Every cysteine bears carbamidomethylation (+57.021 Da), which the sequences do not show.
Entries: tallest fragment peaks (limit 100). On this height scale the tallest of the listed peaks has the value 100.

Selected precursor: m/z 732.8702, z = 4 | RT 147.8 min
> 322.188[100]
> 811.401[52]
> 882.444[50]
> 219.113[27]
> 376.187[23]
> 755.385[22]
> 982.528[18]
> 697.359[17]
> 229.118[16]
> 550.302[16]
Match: AFADVLDFIKPGQTSELDVANFLDFR (60%)
Neutral mass: 2927.452 Da
Peak identities:
322.188	y2
550.302	y4
697.359	y5
811.401	y6
882.444	y7
219.113	b2
229.118	internal LD
376.187	internal LDF

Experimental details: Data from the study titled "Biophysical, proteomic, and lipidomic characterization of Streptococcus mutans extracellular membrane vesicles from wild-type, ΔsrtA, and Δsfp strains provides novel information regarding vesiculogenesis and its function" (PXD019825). The sample material stems from Streptococcus mutans serotype C. Sample details: material: cytoplasmic membrane; medium: Terleckyj defined medium; genotype: srtA deletion. Protease for the digest: trypsin. Tandem mass spectra were obtained on Q Exactive HF.